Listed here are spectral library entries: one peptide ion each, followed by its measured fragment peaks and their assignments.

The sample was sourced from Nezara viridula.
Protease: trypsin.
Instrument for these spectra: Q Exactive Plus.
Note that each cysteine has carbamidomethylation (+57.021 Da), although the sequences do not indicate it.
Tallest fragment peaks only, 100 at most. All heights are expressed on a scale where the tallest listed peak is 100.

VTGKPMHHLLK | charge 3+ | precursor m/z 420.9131
101.072:2
102.056:4
110.072:15 immonium H
115.051:4
115.087:2
128.107:14
129.103:100 y1-H2O
130.050:18
130.086:13 y1-NH3
136.076:15
138.092:4
141.103:1
147.077:12
147.113:17 y1
148.062:8
149.023:6
155.118:2
159.077:1
169.097:4
173.129:27 a2
175.119:1
186.124:21
201.106:2
201.124:10 b2
226.118:2
241.083:1
251.150:5
255.674:6 y4^2
260.198:10 y2
272.172:2
278.161:2
287.172:5 TGK internal
287.500:2
296.831:2
319.851:1
320.186:2
329.183:5
334.858:2
346.224:2
364.236:2 HLL internal
366.160:2 PMH internal
373.214:1
373.280:4 y3
381.887:1
387.722:4
387.890:7 y10^3
391.216:1
395.194:1
409.225:2
411.628:3
411.739:4
411.831:5
412.034:6
412.234:1
416.233:2
429.232:2
430.747:16
438.250:25 y7^2
444.744:31
451.738:5
477.752:2
486.261:2
486.761:2
488.276:2
493.267:1
493.779:2
494.281:2
501.274:2 b9^2
501.783:13
503.218:5 PMHH internal
503.284:1
508.277:6
510.341:7 y4
527.782:3
530.808:12 y9^2
541.779:2
543.304:15
556.283:1
557.302:19
572.325:3 y10-H2O^2
581.248:2
581.333:31 y10^2
586.323:1
588.303:2
616.302:8 PMHHL internal
647.394:9 y5
652.321:4
729.388:7 PMHHLL internal
751.394:2 b7
778.444:2 y6
801.415:2
858.478:2
875.492:50 y7
902.461:4
1015.546:4
How sure: very high

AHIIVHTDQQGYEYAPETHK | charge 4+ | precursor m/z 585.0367
175.119:7
181.108:5 a2
183.113:11
187.108:4
192.076:8
193.097:3
199.108:2
200.139:66
200.157:3
203.102:3 ET-CO internal
205.100:6
207.112:3 YA-CO internal
209.103:36 b2
228.134:22
231.097:3 ET internal
233.095:3
235.107:5 YA internal
239.114:9 HT internal
249.090:3
266.161:4 y2-H2O
284.171:11 y2
293.113:7 YE internal
297.155:9 y5-H2O^2
301.186:2
306.160:27 y5^2
322.187:15 b3
328.150:14 PET internal
341.679:8 y6^2
350.135:3 GYE internal
360.139:7
385.219:13 y3
400.875:6 b11^3
418.221:5
435.273:6 b4
444.241:3 b8^2
453.161:10
465.211:9 PETH internal
470.680:2
483.218:6
487.251:10
496.249:2 y4-H2O
508.269:13 b9^2
514.263:5 y4
516.781:15
532.215:2
532.719:2
534.340:4 b5
543.276:17
544.272:3
552.227:5
558.802:2
572.301:14 b10^2
575.742:5
576.794:21
577.286:20
579.257:3
591.804:7 b11-H2O^2
592.799:8
593.300:15 y5-H2O
600.334:5
600.809:64 b11^2
611.314:100 y5
642.346:3
654.318:3
654.575:7
659.832:3
661.336:6
665.587:2
665.837:7
666.092:3
668.344:23
673.827:5 b12-NH3^2
682.347:37 y6
691.342:6
692.296:6
693.289:10
732.865:5
737.858:2 b13-H2O^2
738.353:7 b13-NH3^2
746.862:46 b13^2
828.394:7 b14^2
845.415:22 y7
852.320:3
853.324:20
887.465:5 b8
928.422:3
935.469:2
939.362:14
940.356:60
941.351:72
943.347:9
956.443:4 y8-H2O
974.452:9 y8
992.515:6
1015.533:3 b9
1063.432:7
1064.429:12
1171.546:3
1200.609:7 b11
1285.629:2
How sure: very high

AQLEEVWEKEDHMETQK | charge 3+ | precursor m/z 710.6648
147.113:10 y1
155.081:2
159.091:8 immonium W
166.050:16
172.107:5 a2
173.128:15
176.106:9
183.076:50 b2-NH3
200.103:100 b2
201.123:12
204.134:6
215.139:9 LE-CO internal
221.127:8
230.113:5 TQ internal
240.134:4
243.134:14 LE internal
245.076:2 ED internal
249.122:5
258.145:5 y2-NH3
259.092:10 EE internal
270.144:7
275.171:5 y2
288.155:6
313.186:14 b3
316.128:2 WE internal
354.167:2 LEE-H2O internal
358.161:2 EEV internal
372.175:20 LEE internal
376.218:16 y3
383.228:6
387.184:4 y6^2
415.199:2 EVW internal
443.250:2
444.696:2 y7^2
471.241:7 LEEV internal
483.206:5
505.261:10 y4
542.760:4
544.244:2
573.268:7 y9^2
573.763:8
598.264:2
636.300:10 y5
637.788:7 y10^2
644.300:5 y15^3
647.330:2
675.307:4
680.983:14
681.315:22
688.292:2
698.984:15
699.320:24
713.292:9
721.818:2 y11-H2O^2
722.314:7 y11-NH3^2
730.825:30 y11^2
773.361:21 y6
780.358:19 y12^2
780.860:21 y12^2 isotope
786.360:2
807.363:6
812.361:4
835.875:6 y13-H2O^2
836.375:7 y13-NH3^2
844.881:27 y13^2
888.376:9
889.394:3
891.392:2
892.896:4
900.393:11 y14-H2O^2
909.402:44 y14^2
916.400:2
922.390:24
927.389:8
947.926:2
948.431:5
956.936:12 y15-H2O^2
965.944:93 y15^2
966.646:2
999.421:2 y8-H2O
1000.416:4
1017.426:13 y8
1021.458:21 y16-NH3^2
1056.439:4
1057.428:2
1085.451:3
1103.533:4
1145.527:15 y9
1158.535:6
1171.449:14
1172.468:10
1221.577:7
1272.507:2
1274.564:13 y10
1296.557:2
1313.553:2
1314.547:5
1443.618:2 y11-NH3
1460.655:15 y11
1555.681:4
How sure: very high

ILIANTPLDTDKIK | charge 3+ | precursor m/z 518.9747
110.059:2
110.071:7
120.081:7
129.102:25 y1-H2O
130.086:4 y1-NH3
136.075:3
143.080:2
145.097:13
147.112:18 y1
149.044:4
157.133:10 IA-CO internal
167.055:9
169.133:3
171.076:3
171.112:2
173.091:14
175.118:4
183.148:4
185.128:16 IA internal
186.087:15 AN internal
187.143:12
188.102:8 NT-CO internal
197.128:4
199.180:100 a2
216.097:13 NT internal
227.175:56 b2
244.129:2 DK internal
248.160:3
260.196:2 y2
268.165:3
281.050:4
287.134:8 ANT internal
298.212:3 LIA internal
299.061:40
299.170:11 IAN internal
326.170:4 PLD internal
338.186:3
340.257:2 b3
344.975:10
355.196:7
359.027:4
372.221:2
382.209:2
388.292:8 y3
400.217:9 IANT internal
415.034:11
432.746:3
456.265:3 y8-H2O^2
465.268:20 y8^2
506.784:13 y9-H2O^2
515.792:4 y9^2
542.241:6 PLDTD internal
563.810:10 y10-H2O^2
564.308:10 y10-NH3^2
572.811:4 y10^2
573.305:3
599.326:3 y11-H2O^2
599.822:4 y11-NH3^2
604.363:13 y5
608.329:19 y11^2
609.343:3
646.320:4
655.870:7 y12-H2O^2
656.372:14 y12-NH3^2
656.863:3
664.869:19 y12^2
670.340:12 PLDTDK internal
694.380:7
698.430:3
701.374:3 y6-H2O
703.318:3
719.395:17 y6
721.410:7 y13^2
745.377:7
746.377:7
751.397:58
783.421:8
832.476:11 y7
864.479:19
911.507:4 y8-H2O
929.528:71 y8
1030.576:8 y9
1031.572:9 y9 isotope
1144.612:8 y10
1145.629:9
1215.664:8 y11
How sure: very high